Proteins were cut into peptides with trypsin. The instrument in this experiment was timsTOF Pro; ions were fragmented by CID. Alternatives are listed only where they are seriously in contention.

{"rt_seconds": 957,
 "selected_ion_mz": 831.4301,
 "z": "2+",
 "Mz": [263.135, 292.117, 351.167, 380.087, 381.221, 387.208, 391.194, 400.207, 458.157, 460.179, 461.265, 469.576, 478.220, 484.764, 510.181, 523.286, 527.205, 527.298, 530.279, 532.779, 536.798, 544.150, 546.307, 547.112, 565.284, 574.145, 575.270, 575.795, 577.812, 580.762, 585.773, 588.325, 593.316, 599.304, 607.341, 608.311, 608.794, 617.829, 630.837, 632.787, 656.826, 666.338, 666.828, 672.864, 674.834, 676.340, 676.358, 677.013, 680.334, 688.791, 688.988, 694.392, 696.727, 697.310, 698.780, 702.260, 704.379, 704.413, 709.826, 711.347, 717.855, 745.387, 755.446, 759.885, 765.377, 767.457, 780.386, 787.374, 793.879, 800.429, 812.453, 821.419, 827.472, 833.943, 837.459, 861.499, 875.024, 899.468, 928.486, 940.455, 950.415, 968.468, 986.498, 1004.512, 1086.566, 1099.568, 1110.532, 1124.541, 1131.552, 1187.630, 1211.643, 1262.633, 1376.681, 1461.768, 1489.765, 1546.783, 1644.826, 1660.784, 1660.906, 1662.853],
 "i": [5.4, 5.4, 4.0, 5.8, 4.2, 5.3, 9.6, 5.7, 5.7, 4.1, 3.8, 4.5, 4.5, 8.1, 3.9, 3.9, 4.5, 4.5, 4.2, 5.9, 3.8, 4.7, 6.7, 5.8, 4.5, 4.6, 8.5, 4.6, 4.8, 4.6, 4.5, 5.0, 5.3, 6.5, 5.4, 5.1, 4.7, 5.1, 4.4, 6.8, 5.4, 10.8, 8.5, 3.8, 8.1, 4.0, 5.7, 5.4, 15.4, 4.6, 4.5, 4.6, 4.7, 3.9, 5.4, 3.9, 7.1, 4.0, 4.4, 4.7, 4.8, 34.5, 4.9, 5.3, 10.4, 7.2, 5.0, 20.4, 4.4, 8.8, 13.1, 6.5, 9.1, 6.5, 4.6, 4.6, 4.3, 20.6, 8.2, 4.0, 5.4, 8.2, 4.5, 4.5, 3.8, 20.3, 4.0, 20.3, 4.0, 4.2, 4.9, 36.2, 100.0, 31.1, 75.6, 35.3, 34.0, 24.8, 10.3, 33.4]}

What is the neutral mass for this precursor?
By the relation M = (m/z − 1.00728) × 2, M is 1660.846 Da.

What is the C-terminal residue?
P, proline.

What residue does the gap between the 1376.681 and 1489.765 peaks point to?
Measured gap 113.084 versus residue mass 113.084: a match to leucine or isoleucine (L/I).

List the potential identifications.
ANM[Oxidation]PDKIISLYNIGP
Chance of being right: 0.85
Other candidates: ANMP[Oxidation]DKIISLYNIGP (0.10)
Positional isomers that this scan does not fully resolve.

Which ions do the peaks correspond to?
391.19 internal LYN
676.36 y6
680.33 b12-NH3²⁺
745.39 b13²⁺
765.38 b14-NH3²⁺
899.47 b8
968.47 b9-H2O
986.50 b9
1099.57 b10
1262.63 b11
1376.68 b12
1461.77 a13
1489.77 b13
1546.78 b14

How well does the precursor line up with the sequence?
The calculated value is m/z 831.4320, and the resulting error is -2.3 ppm.

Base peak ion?
The ion b12 accounts for m/z 1376.681: the first 12 residues (ANMPDKIISLYN), charge 1+.